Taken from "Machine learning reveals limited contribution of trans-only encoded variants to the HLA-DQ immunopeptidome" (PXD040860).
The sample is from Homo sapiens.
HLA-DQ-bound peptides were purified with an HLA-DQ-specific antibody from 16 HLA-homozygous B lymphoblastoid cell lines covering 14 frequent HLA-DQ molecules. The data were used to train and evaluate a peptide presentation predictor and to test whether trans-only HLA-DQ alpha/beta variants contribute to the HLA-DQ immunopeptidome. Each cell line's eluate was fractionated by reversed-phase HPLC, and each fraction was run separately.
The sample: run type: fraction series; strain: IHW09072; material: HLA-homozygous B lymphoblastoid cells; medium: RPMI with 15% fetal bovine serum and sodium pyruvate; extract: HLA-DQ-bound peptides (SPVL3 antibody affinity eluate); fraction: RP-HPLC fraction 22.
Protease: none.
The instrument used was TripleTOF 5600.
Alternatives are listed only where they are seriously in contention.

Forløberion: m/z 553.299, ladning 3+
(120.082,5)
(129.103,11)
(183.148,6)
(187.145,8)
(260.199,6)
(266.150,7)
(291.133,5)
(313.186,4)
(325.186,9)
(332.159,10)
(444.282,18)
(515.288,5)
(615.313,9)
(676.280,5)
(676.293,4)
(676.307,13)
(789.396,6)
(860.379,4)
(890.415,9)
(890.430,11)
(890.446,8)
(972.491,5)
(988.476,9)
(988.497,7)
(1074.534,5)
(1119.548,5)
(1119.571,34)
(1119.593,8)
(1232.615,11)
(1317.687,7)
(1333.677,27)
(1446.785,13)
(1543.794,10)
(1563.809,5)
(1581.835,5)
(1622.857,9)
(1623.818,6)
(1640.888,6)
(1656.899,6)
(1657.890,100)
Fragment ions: 120.08 imm(F); 260.20 y2+; 325.19 b3+; 444.28 y4+; 515.29 y13+++; 1119.57 y9+; 1446.79 y12+; 1657.89 precursor+
Plausible peptides:
1. NPITIFQERDPSKI (confidence 0.90)
Modified residues: none
Molecular formula: C74H120N20O23
Theoretical neutral mass: 1656.8835 Da
Matched intensity: 43%
Backbone bonds with an ion: 6 of 13
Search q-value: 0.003
Protein's organism: Homo sapiens